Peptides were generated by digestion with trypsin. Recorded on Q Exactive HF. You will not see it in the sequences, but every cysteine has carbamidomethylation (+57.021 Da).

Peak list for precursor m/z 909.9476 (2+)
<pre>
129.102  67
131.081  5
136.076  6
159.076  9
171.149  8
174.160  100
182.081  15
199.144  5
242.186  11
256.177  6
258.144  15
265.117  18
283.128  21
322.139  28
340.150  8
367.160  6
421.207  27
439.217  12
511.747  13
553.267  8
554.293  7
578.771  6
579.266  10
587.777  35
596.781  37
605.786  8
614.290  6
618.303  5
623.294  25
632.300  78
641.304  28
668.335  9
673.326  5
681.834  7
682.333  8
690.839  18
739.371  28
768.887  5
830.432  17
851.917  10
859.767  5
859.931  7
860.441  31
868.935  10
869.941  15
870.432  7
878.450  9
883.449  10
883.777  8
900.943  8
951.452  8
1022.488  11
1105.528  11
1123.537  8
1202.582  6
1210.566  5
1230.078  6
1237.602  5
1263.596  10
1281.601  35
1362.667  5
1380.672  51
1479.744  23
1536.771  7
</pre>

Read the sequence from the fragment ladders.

Precursor neutral mass is 1817.881 Da (m/z 909.9476, charge state 2+).

For the y series, read from the C-terminus and start from water plus a proton (19.018):
y1 182.081: +163.063 = Y
y2 283.128: +101.047 = T
y3 340.150: +57.022 = G
y4 439.217: +99.067 = V
Mass difference, last y ion to MH+: 1379.67 = a stretch that the mass alone does not identify

We read the b series from the N-terminus, starting from a proton (1.007):
b? 554.293: +553.286 = a stretch that the mass alone does not identify
b? 668.335: +114.042 = N
b? 739.371: +71.036 = A
b? 951.452: +212.081 = a gap, perhaps D + P
b? 1022.488: +71.036 = A
b? 1123.537: +101.049 = T
b? 1210.566: +87.029 = S
b? 1281.601: +71.035 = A
b? 1380.672: +99.071 = V
b? 1479.744: +99.072 = V
b? 1536.771: +57.027 = G
Taking water and the last b ion from MH+ leaves 264.11 = a gap, perhaps T + Y

Result: {553.286}NA{212.081}ATSAVVGTY, incomplete where a mass is shown.

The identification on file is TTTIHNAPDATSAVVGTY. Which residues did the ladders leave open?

TTTIH weighs 553.286, for the gap of 553.286.
PD weighs 212.080, for the gap of 212.081.
Peptide mass: 1817.880 Da (calculated).

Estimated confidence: 99%
Explained peaks: 131.081: internal SA-CO; 136.076: immonium Y; 159.076: internal SA; 171.149: internal VV-CO; 182.081: y1; 199.144: internal VV; 258.144: internal SAV; 265.117: y2-H2O; 283.128: y2; 322.139: y3-H2O; 340.150: y3; 421.207: y4-H2O; 439.217: y4; 511.747: b10++; 553.267: b11-H2O++; 554.293: b5; 596.781: b12-H2O++; 605.786: b12++; 632.300: b13-H2O++; 641.304: b13++; 668.335: b6; 681.834: b14-H2O++; 682.333: b14-NH3++; 690.839: b14++; 739.371: b7; 768.887: b16++; 900.943: precursor-H2O++; 951.452: b9; 1022.488: b10; 1105.528: b11-H2O; 1123.537: b11; 1210.566: b12; 1263.596: b13-H2O; 1281.601: b13; 1362.667: b14-H2O; 1380.672: b14; 1479.744: b15; 1536.771: b16